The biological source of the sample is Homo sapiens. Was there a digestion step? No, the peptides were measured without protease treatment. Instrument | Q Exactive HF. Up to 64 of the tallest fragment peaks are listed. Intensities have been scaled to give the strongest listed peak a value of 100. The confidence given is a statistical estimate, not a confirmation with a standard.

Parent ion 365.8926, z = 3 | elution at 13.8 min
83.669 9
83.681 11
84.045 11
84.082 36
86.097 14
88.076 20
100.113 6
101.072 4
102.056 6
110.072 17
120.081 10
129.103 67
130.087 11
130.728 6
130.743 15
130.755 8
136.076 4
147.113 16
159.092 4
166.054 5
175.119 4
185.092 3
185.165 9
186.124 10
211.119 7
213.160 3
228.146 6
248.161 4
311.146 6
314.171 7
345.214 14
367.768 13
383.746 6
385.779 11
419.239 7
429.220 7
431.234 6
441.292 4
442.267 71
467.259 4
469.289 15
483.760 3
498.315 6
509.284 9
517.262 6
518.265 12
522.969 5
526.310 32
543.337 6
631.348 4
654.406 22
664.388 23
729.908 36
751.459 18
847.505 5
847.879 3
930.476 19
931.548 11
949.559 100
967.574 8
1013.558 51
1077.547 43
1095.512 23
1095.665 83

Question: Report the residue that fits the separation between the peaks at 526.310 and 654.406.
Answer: The peaks are 128.096 apart, matching lysine (K) with residue mass 128.095.

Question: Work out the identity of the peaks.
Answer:
ion	m/z
b9	949.559
prec	1095.665
y4	442.267
y1-H2O	129.103
imm(K-NH3)	84.082
b5	526.310
b6	654.406
b7	751.459
y1	147.113
b4	469.289
y3	345.214
imm(L/I)	86.097
b9-H2O	931.548
y1-NH3	130.087
imm(Q-NH3)	84.045
b5-NH3	509.284
b2-NH3	211.119
a5	498.315
b2	228.146
imm(Q)	101.072
a4	441.292
y2	248.161

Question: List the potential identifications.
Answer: ARLQGKPPTK (99%)

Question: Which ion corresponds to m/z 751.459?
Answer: The m/z 751.459 peak is b7, meaning the first 7 residues (ARLQGKP), charge 1+.

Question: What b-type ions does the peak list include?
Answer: b2, b4, b5, b6, b7 and b9.